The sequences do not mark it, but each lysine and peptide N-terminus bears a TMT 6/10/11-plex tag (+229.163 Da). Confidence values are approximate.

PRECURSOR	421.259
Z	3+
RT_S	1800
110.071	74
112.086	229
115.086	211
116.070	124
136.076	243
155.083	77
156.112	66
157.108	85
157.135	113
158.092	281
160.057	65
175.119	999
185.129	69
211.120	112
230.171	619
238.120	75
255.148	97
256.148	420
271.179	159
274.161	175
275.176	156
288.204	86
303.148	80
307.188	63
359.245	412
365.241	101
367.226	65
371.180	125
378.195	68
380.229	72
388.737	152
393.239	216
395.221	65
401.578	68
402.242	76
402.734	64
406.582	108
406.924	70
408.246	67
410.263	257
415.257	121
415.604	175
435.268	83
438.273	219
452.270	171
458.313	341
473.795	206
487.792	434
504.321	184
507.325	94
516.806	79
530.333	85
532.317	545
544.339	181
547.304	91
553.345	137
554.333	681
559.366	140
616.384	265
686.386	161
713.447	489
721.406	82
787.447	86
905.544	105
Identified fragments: 175.119 -> y1 +R | 288.204 -> y2 +L | 359.245 -> y3 +A | 458.313 -> y4 +V | 559.366 -> y5 +T | 616.384 -> y6 +G | 713.447 -> y7 +P | 435.268 -> y8++ +R | 393.239 -> b1 +Y | 275.176 -> b2++ +R | 402.734 -> b5++ +PGT | 452.270 -> b6++ +V | 487.792 -> b7++ +A | 544.339 -> b8++ +L | 157.108 -> y1-H2O | 158.092 -> y1-NH3 | 271.179 -> y2-NH3 | 532.317 -> b2-NH3 | 686.386 -> b4-NH3 | 787.447 -> b5-NH3 | 365.241 -> a1 | 415.257 -> p-H2O+++ | 155.083 -> internal-PG | 157.135 -> internal-AL-CO | 185.129 -> internal-AL | 112.086 -> Imm-R-NH3 | 136.076 -> Imm-Y | 230.171 -> whole tag
Assignment: YRPGTVALR
Posterior probability: 0.99
Modifications: only the fixed ones | Chemical formula: C54[13C]4H97N16[15N]O14 | Share of listed intensity explained: 59% | Cleavages seen: 8 of 8 | Measured neutral mass: 1260.755 Da | Order taken from the database: none

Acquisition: The study covers Homo sapiens and Rattus norvegicus. Enzyme: Arg-C. Instrument: Orbitrap Fusion Lumos (fragmentation by HCD).